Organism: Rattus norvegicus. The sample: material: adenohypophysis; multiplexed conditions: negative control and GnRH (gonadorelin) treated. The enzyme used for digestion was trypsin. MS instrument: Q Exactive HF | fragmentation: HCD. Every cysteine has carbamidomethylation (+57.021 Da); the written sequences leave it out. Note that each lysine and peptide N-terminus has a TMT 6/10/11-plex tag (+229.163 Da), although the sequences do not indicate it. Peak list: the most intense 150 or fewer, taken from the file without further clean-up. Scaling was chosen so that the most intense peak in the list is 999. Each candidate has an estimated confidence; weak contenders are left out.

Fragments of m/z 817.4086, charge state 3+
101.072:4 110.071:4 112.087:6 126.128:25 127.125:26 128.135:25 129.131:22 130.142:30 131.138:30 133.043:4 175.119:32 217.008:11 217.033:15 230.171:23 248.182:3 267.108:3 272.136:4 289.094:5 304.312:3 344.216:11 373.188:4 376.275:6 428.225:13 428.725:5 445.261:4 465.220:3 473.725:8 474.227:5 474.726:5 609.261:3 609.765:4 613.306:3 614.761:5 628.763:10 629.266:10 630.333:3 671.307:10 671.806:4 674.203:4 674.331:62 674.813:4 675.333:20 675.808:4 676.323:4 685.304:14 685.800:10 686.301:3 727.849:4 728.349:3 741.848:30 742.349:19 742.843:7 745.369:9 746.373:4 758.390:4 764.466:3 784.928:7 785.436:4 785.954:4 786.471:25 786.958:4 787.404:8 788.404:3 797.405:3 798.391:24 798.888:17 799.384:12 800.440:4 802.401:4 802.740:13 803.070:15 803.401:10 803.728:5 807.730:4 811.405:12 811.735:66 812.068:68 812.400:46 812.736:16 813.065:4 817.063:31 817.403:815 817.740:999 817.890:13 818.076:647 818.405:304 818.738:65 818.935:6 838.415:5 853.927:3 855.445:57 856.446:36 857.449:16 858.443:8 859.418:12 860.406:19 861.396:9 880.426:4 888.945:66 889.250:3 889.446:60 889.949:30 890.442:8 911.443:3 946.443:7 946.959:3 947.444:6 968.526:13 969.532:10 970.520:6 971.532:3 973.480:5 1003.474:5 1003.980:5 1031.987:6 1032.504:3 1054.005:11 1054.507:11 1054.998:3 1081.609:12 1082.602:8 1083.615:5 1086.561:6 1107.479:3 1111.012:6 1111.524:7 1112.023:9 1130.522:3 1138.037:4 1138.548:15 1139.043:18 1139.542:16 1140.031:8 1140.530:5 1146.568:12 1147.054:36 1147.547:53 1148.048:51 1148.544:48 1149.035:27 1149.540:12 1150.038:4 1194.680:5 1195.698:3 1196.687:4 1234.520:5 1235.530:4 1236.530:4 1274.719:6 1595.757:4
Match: not identified
Measured neutral mass: 2449.204 Da